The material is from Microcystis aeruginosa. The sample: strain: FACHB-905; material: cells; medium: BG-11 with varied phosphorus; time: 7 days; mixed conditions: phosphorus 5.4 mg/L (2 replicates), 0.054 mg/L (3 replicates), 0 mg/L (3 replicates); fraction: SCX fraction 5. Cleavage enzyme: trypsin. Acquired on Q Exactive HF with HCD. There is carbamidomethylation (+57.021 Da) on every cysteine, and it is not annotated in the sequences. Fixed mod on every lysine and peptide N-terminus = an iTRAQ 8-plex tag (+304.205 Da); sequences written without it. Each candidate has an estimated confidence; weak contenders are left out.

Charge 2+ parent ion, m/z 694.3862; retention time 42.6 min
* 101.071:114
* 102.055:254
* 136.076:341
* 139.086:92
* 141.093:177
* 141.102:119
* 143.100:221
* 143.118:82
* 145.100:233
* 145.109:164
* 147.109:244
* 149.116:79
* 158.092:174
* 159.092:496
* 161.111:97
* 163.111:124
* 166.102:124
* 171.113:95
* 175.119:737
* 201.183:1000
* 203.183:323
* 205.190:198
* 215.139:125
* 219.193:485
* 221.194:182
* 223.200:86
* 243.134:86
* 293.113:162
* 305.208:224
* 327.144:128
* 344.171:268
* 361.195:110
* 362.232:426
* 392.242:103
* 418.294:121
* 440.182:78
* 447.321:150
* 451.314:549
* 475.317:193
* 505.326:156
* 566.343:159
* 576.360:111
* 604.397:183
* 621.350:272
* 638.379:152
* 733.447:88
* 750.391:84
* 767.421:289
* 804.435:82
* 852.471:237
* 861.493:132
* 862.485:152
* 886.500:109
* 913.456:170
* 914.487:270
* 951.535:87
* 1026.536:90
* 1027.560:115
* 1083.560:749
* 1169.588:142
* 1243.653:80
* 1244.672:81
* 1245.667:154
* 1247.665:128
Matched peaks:
102.055: Imm-E
136.076: Imm-Y
158.092: y1-NH3
159.092: Imm-W
175.119: y1
344.171: y2-NH3
361.195: y2
362.232: b1
440.182: YEF internal
447.321: a2
475.317: b2
621.350: y4
638.379: b3
750.391: y5
767.421: b4
886.500: a5
913.456: y6
914.487: b5
1026.536: y7
1027.560: b6
ID: GLYEFIWR
How sure: 99%
Alternative assignments: -
PTMs: only the fixed ones
Theoretical neutral mass: 1386.7603 Da
Mass error: -1.7 ppm
Explained intensity: 36%
Backbone bonds with an ion: 7 of 7
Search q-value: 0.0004
Protein: Valine--tRNA ligase (valS, B0JL75)
Protein positions: 661-668
Neutral mass: 1386.758 Da